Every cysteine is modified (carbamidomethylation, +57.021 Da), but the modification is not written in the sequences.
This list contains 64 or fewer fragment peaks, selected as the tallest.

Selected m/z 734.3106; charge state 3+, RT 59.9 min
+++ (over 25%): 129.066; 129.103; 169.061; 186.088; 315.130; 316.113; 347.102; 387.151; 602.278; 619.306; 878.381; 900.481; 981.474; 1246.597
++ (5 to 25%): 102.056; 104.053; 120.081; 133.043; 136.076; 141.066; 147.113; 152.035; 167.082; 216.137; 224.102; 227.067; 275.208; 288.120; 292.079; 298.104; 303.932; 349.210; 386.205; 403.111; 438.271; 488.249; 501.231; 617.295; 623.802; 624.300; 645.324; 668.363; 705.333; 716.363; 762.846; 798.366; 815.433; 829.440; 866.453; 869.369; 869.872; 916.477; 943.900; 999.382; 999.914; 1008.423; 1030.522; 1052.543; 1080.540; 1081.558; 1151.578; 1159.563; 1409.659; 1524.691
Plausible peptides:
* GQEMCADYSENTFTEYKK (99%)
Formula: C93H137N23O35S2; Calculated mass: 2199.9089 Da; Precursor error: +0.5 ppm; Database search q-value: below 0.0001; Protein match: Vitamin D-binding protein (Gc, P21614); Residues: 403-420; Observed mass: 2199.910 Da
Assignments:
102.056 immonium E
104.053 immonium M
120.081 immonium F
129.103 y(1)-18
133.043 immonium C(cam)
136.076 immonium Y
147.113 y(1)
169.061 b(2)-17
186.088 b(2)
275.208 y(2)
292.079 int. MC
298.104 b(3)-17
315.130 b(3)
347.102 int. CAD
438.271 y(3)
623.802 y(10)^2+
624.300 y(10)^2+ isotope
668.363 y(5)
705.333 y(11)^2+
762.846 y(12)^2+
798.366 y(13)^2+
815.433 y(6)
869.369 y(14)-18^2+
869.872 y(14)-17^2+
878.381 y(14)^2+
916.477 y(7)
943.900 y(15)^2+
999.914 y(16)-17^2+
1008.423 y(16)^2+
1030.522 y(8)
1159.563 y(9)
1246.597 y(10)
1409.659 y(11)
1524.691 y(12)

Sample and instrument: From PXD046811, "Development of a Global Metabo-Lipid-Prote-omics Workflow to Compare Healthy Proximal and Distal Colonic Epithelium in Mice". Origin (species): Mus musculus. Conditions of this sample: genotype: wild type; health: healthy. Proteins were cut into peptides with trypsin. Mass spectrometer Q Exactive HF-X, fragmentation HCD.